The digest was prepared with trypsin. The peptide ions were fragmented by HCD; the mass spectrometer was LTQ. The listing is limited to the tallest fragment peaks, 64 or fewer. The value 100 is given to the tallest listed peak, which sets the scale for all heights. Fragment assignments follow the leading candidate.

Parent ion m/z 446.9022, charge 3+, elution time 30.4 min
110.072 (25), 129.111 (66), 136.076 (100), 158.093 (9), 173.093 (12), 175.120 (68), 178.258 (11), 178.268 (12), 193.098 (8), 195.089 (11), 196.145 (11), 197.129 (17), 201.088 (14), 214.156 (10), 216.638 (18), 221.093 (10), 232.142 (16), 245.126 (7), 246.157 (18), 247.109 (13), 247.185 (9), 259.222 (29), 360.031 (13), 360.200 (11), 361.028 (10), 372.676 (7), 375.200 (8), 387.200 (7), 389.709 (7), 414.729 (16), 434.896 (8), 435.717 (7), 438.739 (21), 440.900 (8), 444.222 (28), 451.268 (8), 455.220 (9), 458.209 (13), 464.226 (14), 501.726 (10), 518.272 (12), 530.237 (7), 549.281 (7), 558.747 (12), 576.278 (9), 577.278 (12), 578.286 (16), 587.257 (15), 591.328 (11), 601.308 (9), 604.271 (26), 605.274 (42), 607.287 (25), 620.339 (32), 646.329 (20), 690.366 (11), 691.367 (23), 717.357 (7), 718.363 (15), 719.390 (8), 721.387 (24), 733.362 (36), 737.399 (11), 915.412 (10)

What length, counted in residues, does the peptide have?
It contains 14 residues.

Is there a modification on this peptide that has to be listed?
None to report.

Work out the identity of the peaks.
y1 +R at 175.12, y3 +GQ at 360.20, y5 +SA at 518.27, y7 +GA at 646.33, y8 +S at 733.36, y9^2+ +H at 435.72, y10^2+ +G at 464.23, y12^2+ +AV at 549.28, y1-NH3 at 158.09, y10-H2O^2+ at 455.22, b5-H2O at 451.27, a2 at 214.16, prec-H2O^3+ at 440.90, Imm-H at 110.07

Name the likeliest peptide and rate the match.
QIAVGHSGASAGQR [confident]

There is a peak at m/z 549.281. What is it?
Ion: y12^2+. m/z: 549.281. Corresponds to the last 12 residues (AVGHSGASAGQR), charge 2+.

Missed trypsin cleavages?
No, none.